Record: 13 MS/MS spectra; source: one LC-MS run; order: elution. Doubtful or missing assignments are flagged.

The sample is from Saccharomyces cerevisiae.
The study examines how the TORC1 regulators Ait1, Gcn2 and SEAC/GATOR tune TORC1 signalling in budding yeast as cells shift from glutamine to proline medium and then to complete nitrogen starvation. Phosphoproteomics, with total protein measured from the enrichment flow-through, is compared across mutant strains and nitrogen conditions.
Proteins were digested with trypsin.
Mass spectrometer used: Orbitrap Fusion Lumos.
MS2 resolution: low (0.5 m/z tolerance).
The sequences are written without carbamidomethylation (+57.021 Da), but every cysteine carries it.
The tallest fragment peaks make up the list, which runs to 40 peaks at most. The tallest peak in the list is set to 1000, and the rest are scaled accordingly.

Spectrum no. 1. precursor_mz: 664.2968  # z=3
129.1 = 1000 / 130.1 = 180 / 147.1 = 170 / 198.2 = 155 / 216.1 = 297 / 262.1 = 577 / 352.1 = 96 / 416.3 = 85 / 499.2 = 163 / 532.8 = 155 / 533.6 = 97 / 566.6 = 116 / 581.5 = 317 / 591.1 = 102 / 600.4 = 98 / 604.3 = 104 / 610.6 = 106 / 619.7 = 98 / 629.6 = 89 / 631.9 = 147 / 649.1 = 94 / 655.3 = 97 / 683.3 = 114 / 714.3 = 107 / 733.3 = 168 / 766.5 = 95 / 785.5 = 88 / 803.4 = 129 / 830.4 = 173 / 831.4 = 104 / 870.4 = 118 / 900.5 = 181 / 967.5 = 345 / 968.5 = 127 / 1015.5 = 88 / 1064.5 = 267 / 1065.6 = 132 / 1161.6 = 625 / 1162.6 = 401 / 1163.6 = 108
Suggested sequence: SKTS(ph)AQM(ox)PPPHENIDDK
Conf.: about even
Next best: SKT(ph)SAQM(ox)PPPHENIDDK (about even); S(ph)KTSAQM(ox)PPPHENIDDK (less likely)
The peaks do not settle the modification site.
Peak labels for the leading candidate: 129.1 y1-H2O | 147.1 y1 | 198.2 b2-H2O | 216.1 b2 | 262.1 y2 | 532.8 y9^2+ | 581.5 y10^2+ | 604.3 y5 | 631.9 precursor-H3PO4^3+ | 683.3 b6 | 733.3 y6 | 830.4 b7 | 831.4 b7 isotope | 870.4 y7 | 967.5 y8 | 968.5 y8 isotope | 1064.5 y9 | 1065.6 y9 isotope | 1161.6 y10 | 1162.6 y10 isotope

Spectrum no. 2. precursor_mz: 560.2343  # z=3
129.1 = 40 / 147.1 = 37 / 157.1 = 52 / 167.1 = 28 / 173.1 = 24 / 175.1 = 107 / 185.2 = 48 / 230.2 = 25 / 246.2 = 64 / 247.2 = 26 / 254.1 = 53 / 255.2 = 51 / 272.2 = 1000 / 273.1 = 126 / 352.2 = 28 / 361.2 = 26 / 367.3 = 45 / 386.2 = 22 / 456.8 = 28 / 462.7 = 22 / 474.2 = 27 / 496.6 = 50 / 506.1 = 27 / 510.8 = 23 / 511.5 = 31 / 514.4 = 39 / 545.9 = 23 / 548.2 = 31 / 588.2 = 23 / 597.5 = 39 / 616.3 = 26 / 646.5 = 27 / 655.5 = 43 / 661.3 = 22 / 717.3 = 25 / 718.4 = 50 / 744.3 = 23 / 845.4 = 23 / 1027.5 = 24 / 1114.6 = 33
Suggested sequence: PSS(ph)LTKTES(ph)NSDPR
Conf.: about even
Next best: PSS(ph)LT(ph)KTESNSDPR (less likely); PSS(ph)LTKT(ph)ESNSDPR (less likely); PS(ph)SLTKTES(ph)NSDPR (less likely)
The peaks do not settle the modification site.
Peak labels for the leading candidate: 167.1 b2-H2O | 175.1 y1 | 185.2 b2 | 272.2 y2 | 352.2 b3 | 367.3 b4-H3PO4 | 462.7 b8^2+ | 474.2 y4 | 588.2 y5

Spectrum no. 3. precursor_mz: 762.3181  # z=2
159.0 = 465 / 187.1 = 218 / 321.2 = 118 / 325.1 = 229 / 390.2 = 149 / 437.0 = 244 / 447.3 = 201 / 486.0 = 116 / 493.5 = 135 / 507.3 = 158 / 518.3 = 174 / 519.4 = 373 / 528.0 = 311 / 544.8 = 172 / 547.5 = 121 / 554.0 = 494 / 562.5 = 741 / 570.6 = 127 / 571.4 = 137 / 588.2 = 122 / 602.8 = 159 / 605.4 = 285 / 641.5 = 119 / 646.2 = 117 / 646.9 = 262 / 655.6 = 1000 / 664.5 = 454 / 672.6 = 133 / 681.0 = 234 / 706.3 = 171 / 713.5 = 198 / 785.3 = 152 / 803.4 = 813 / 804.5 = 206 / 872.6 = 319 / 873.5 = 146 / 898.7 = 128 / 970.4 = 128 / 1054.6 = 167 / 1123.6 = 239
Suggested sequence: DAS(ph)SLS(ph)PTSAGSRK
Conf.: more likely than not
Next best: DASS(ph)LS(ph)PTSAGSRK (less likely)
The peaks do not settle the modification site.
Peak labels for the leading candidate: 159.0 a2 | 187.1 b2 | 390.2 y3 | 447.3 y4 | 486.0 y9^2+ | 493.5 y10-H3PO4^2+ | 518.3 y5 | 588.2 y6-NH3 | 605.4 y6 | 706.3 y7 | 713.5 precursor-H3PO4^2+ | 785.3 y8-H2O | 803.4 y8 | 804.5 y8 isotope | 970.4 y9

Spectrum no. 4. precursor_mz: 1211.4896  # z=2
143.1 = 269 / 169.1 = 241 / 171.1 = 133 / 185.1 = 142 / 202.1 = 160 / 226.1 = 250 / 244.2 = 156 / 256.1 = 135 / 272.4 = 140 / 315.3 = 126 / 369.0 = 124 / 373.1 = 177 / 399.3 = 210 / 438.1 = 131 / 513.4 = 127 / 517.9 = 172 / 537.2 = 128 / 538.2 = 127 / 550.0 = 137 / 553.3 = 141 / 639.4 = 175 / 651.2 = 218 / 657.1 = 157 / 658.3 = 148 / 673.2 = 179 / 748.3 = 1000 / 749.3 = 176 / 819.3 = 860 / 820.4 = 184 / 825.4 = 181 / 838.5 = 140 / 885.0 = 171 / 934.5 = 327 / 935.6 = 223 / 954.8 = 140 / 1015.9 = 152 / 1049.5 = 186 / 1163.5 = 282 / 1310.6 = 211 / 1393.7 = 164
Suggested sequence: VANEETDTAT(ph)FNDDAPSGATCR
Conf.: about even
Next best: VANEETDT(ph)ATFNDDAPSGATCR (less likely); VANEET(ph)DTATFNDDAPSGATCR (less likely)
The peaks do not settle the modification site.
Peak labels for the leading candidate: 143.1 a2 | 171.1 b2 | 651.2 y6 | 748.3 y7 | 749.3 y7 isotope | 819.3 y8 | 820.4 y8 isotope | 934.5 y9 | 935.6 y9 isotope | 1049.5 y10 | 1163.5 y11 | 1310.6 y12 | 1393.7 y13-H3PO4

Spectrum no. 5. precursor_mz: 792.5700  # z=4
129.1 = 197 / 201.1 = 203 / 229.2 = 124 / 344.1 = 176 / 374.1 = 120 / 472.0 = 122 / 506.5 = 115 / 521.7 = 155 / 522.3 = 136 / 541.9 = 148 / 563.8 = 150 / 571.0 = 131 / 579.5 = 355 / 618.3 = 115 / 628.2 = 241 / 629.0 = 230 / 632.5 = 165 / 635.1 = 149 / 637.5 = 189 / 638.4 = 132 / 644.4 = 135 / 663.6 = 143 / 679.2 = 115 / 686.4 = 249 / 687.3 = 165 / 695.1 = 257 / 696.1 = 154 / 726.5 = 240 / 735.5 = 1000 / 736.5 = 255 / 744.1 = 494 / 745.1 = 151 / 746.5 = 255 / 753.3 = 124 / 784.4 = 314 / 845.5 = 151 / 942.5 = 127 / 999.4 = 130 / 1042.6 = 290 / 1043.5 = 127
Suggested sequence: ESVHNHS(ph)DGDDVDIPMDDS(ph)PVNEEARK
Conf.: highly likely
Next best: ES(ph)VHNHSDGDDVDIPMDDS(ph)PVNEEARK (less likely)
The peaks do not settle the modification site.
Peak labels for the leading candidate: 129.1 y1-H2O | 374.1 y3 or y6^2+ | 472.0 y8^2+ | 506.5 y9-H3PO4^2+ | 522.3 b9^2+ | 579.5 b10^2+ | 632.5 y5 | 637.5 b11^2+ | 686.4 b6-H2O | 735.5 y13-H3PO4^2+ or b13-H2O^2+ | 744.1 b13^2+ | 746.5 y6 | 784.4 y13^2+ | 845.5 y7 | 942.5 y8 | 1042.6 y19-H3PO4^2+

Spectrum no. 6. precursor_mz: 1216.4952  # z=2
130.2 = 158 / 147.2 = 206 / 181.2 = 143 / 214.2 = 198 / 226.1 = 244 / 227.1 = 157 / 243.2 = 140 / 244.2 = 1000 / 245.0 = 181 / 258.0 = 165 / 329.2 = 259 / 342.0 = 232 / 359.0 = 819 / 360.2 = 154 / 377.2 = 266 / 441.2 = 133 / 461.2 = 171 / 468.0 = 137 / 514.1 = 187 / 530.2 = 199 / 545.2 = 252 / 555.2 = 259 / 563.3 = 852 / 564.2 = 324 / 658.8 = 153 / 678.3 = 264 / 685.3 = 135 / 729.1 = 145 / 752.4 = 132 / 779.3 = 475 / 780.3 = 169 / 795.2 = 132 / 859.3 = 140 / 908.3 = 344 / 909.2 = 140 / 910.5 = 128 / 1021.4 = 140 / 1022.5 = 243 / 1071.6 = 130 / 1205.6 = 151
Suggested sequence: NEDVNIDSNQS(ph)DIETDGETEK
Conf.: more likely than not
Next best: NEDVNIDS(ph)NQSDIETDGETEK (less likely)
The peaks do not settle the modification site.
Peak labels for the leading candidate: 147.2 y1 | 226.1 b2-H2O | 244.2 b2 | 342.0 b3-NH3 | 359.0 b3 | 377.2 y3 | 441.2 b4-NH3 | 545.2 y5-H2O | 555.2 b5-NH3 | 563.3 y5 | 564.2 y5 isotope | 678.3 y6 | 685.3 b6 | 779.3 y7 | 780.3 y7 isotope | 859.3 a8 | 908.3 y8 | 909.2 y8 isotope | 1021.4 y9 | 1205.6 y11-H3PO4

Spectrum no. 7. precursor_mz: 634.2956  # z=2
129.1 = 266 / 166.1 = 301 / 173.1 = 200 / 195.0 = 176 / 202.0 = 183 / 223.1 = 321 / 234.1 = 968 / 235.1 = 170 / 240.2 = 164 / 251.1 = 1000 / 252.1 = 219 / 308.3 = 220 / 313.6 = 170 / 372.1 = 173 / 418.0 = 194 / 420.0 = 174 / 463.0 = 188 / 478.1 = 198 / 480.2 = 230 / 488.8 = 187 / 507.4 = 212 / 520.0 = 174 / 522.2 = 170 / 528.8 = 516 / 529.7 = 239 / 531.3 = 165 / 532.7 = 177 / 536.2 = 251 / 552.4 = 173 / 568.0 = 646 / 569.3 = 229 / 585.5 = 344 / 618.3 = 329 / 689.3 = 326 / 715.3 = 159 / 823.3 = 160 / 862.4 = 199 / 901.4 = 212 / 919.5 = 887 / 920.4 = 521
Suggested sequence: LHGPFSLSDS(ph)K
Conf.: highly likely
Peak labels: 129.1 y1-H2O | 223.1 a2 | 251.1 b2 | 308.3 b3 | 528.8 y10-H3PO4^2+ | 531.3 y5-H3PO4 | 552.4 b5 | 585.5 precursor-H3PO4^2+ | 618.3 y6-H3PO4 | 862.4 y8-H3PO4 | 919.5 y9-H3PO4 | 920.4 y9-H3PO4 isotope

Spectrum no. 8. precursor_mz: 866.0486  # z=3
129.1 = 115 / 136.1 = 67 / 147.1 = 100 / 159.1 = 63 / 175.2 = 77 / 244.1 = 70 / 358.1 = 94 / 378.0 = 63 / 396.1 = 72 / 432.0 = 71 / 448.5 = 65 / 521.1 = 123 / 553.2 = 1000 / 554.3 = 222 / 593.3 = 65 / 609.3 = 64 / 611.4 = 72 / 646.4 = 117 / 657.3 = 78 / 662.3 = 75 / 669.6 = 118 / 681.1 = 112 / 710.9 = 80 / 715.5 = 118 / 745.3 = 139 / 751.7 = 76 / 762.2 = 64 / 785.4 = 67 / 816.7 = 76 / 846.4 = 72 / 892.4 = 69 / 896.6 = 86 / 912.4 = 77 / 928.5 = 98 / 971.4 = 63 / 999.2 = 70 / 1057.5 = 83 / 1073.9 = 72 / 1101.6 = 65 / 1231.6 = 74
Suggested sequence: SSSSTSLNSHS(ph)PLMTAMEDPPSPR
Conf.: about even
Next best: SSSSTSLNS(ph)HSPLMTAMEDPPSPR (less likely); SSSSTS(ph)LNSHSPLMTAMEDPPSPR (less likely)
The peaks do not settle the modification site.
Peak labels for the leading candidate: 147.1 a2 | 244.1 b3-H2O | 553.2 y5 | 554.3 y5 isotope | 928.5 y8 | 971.4 b10-NH3 | 1057.5 b11-H3PO4 | 1073.9 y19^2+ | 1231.6 y11

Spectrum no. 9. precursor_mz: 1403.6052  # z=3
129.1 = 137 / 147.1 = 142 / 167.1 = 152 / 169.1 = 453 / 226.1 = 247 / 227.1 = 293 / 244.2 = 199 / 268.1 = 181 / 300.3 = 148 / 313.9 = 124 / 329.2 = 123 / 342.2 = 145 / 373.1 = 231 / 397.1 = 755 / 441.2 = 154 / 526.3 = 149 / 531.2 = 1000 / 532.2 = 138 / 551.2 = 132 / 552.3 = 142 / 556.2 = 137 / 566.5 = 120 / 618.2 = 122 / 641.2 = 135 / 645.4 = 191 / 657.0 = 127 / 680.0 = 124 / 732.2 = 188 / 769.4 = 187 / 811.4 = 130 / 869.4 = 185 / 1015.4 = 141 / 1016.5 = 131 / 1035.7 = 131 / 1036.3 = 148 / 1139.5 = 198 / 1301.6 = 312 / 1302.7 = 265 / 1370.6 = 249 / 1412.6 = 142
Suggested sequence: ENEPVAEVADENKMPEDTTDVEQVAS(ph)PNDNESNPSEAK
Conf.: about even
Peak labels: 129.1 y1-H2O | 147.1 y1 | 226.1 b2-H2O | 227.1 b2-NH3 | 244.2 b2 | 329.2 y3-H2O | 373.1 b3 | 531.2 y5 | 532.2 y5 isotope | 551.2 b5-H2O | 552.3 b5-NH3 | 645.4 y6 | 732.2 y7 | 769.4 b7 | 1036.3 b10-H2O | 1301.6 y12 | 1302.7 y12 isotope | 1370.6 y13-H3PO4

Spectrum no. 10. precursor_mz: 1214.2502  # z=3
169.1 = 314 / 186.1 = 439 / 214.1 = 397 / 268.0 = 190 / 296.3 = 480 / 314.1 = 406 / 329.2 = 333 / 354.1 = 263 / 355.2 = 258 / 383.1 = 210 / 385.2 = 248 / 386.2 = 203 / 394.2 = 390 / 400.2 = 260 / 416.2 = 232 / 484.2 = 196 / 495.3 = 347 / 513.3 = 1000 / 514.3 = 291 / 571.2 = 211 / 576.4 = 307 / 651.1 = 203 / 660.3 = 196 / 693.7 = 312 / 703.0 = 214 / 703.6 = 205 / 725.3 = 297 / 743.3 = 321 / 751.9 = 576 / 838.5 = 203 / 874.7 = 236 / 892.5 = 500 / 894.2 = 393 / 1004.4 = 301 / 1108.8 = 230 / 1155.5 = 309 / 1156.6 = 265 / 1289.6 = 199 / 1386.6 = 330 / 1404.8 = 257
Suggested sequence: NVDAPVTADTPPAQTFTPSEVPPSTPQQSS(ph)PPTAK
Conf.: about even
Next best: NVDAPVTADTPPAQTFTPSEVPPSTPQQS(ph)SPPTAK (less likely)
The peaks do not settle the modification site.
Peak labels for the leading candidate: 186.1 a2 | 214.1 b2 | 329.2 b3 | 383.1 b4-NH3 | 400.2 b4 | 416.2 y4 | 513.3 y5 | 514.3 y5 isotope | 703.0 y14-H3PO4^2+ | 703.6 y13^2+ | 751.9 y14^2+ | 1404.8 y14-H3PO4

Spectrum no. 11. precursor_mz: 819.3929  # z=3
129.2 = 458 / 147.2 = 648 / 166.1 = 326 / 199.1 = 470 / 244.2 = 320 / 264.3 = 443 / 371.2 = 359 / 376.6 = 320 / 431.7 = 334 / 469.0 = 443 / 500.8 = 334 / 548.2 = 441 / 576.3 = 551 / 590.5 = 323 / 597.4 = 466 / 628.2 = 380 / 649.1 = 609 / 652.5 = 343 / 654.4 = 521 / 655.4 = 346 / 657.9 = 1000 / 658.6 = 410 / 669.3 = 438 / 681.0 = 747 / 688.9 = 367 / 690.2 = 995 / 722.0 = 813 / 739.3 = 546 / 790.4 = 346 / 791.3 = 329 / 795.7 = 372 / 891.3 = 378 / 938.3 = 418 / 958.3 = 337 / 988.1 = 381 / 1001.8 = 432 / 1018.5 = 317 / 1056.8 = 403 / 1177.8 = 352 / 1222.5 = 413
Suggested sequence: TPSADSLPLS(ph)NSSTDLTISDNIK
Conf.: less likely
Next best: TPSADSLPLSNSS(ph)TDLTISDNIK (less likely); TPSADSLPLSNS(ph)STDLTISDNIK (less likely); TPSADS(ph)LPLSNSSTDLTISDNIK (less likely)
The peaks do not settle the modification site.
Peak labels for the leading candidate: 129.2 y1-H2O | 147.2 y1 | 199.1 b2 | 576.3 y5 | 669.3 b13^2+ | 790.4 y7 | 1018.5 y9

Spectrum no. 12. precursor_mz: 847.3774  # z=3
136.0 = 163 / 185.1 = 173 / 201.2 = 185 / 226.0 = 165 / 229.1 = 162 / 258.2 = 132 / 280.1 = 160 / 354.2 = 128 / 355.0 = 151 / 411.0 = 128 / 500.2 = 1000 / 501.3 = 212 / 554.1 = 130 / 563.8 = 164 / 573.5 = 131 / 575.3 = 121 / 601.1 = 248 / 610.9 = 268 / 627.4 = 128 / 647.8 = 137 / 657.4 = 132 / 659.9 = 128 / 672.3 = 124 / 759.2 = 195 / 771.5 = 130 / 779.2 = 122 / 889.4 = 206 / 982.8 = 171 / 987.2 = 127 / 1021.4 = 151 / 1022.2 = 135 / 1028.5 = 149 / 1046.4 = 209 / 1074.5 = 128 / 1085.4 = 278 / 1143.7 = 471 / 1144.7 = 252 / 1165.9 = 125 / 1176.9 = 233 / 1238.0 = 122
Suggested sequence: S(ph)GSTNS(ph)LYDLAQPSLSSATPQQK
Conf.: less likely
Next best: S(ph)GS(ph)TNSLYDLAQPSLSSATPQQK (less likely); SGS(ph)TNS(ph)LYDLAQPSLSSATPQQK (less likely); SGST(ph)NS(ph)LYDLAQPSLSSATPQQK (less likely)
The peaks do not settle the modification site.
Peak labels for the leading candidate: 136.0 Imm-Y | 500.2 y4 | 501.3 y4 isotope | 601.1 y5 | 627.4 y12-H2O^2+ | 672.3 y6 | 759.2 y7 | 779.2 a7 | 987.2 b9-H3PO4 | 1021.4 b19^2+ | 1028.5 y10-H2O | 1046.4 y10 | 1085.4 b9 | 1143.7 y11 | 1144.7 y11 isotope

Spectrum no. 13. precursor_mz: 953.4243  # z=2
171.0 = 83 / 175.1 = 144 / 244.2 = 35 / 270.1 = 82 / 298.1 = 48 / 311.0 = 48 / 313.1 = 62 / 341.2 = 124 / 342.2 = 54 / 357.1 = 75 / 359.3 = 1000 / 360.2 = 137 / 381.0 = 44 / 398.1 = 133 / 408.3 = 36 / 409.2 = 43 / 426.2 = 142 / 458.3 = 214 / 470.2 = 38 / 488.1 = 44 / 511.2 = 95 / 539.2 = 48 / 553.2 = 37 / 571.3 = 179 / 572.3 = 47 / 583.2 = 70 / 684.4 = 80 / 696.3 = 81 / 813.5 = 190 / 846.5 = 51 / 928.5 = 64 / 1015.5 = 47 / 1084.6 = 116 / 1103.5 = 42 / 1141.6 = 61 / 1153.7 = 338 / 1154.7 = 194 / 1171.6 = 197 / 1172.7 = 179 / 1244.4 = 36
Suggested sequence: IGADS(ph)ISS(ph)SDEILVPSR
Conf.: more likely than not
Next best: IGADS(ph)IS(ph)SSDEILVPSR (less likely); IGADS(ph)ISSS(ph)DEILVPSR (less likely)
The peaks do not settle the modification site.
Peak labels for the leading candidate: 171.0 b2 | 175.1 y1 | 244.2 y2-H2O | 341.2 y3-H2O | 357.1 b4 | 359.3 y3 | 360.2 y3 isotope | 426.2 b5-H3PO4 | 458.3 y4 | 539.2 b6-H3PO4 | 553.2 y5-H2O | 571.3 y5 | 572.3 y5 isotope | 684.4 y6 | 696.3 a7 | 813.5 y7 | 928.5 y8 | 1015.5 y9 | 1084.6 y10-H3PO4 | 1171.6 y11-H3PO4 | 1172.7 y11-H3PO4 isotope